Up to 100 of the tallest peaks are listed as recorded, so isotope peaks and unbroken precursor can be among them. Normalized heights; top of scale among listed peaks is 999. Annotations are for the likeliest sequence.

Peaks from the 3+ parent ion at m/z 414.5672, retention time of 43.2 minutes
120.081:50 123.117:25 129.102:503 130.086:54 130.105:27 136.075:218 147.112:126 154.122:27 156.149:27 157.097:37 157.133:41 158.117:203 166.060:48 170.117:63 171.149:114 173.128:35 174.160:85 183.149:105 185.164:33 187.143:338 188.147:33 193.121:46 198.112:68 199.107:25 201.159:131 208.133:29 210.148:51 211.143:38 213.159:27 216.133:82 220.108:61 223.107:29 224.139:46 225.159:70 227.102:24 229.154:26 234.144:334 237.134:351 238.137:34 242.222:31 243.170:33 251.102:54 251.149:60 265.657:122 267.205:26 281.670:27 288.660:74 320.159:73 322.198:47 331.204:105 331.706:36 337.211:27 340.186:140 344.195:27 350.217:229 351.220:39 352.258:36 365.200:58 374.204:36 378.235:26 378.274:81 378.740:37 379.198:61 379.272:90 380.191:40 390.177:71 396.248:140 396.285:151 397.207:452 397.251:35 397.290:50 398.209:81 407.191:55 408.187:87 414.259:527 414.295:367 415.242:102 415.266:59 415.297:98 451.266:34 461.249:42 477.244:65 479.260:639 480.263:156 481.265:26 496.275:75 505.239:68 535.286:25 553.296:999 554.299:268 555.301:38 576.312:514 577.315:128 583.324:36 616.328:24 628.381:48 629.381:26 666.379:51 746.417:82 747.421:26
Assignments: y5 553.30, b4 479.26, b5 576.31, y1-H2O 129.10, y3 397.21, b2 237.13, y2 234.14, y5 13C 554.30, b3 350.22, Y immonium 136.08, b4 13C 480.26, int LEP 340.19, b5 13C 577.32, y1 147.11, int PI-CO 183.15, y2-H2O 216.13, b7 746.42, y3 13C 398.21, y4 496.28, b5 2+ 288.66, int GVY 320.16, int HLEP 477.24, y3-H2O 379.20, int HL 251.15, int GVYS 407.19, int YS 251.10, y1-NH3 130.09, y6 666.38, b4-H2O 461.25, int HLE 380.19, b3 13C 351.22, int PI 211.14, y5 13C2 555.30, int GV 157.10, a4 451.27, b2 13C 238.14, int YS-CO 223.11, y1-H2O 13C 130.11, b7 13C 747.42, b4 13C2 481.27, y3 2+ 199.11, y5-H2O 535.29, int EP 227.10
Ranking:
- VHLEPIGVYSK	0.99
PTMs: none
Molecular formula: C58H92N14O16
Monoisotopic mass: 1240.6816 Da
Mass error: -1.4 ppm
Share of listed intensity explained: 60%
Bonds covered: 9 of 10
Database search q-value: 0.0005
Precursor neutral mass: 1240.680 Da

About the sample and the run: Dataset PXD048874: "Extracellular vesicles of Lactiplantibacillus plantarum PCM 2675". Protein cleavage by trypsin. Instrument for these spectra: Q Exactive HF.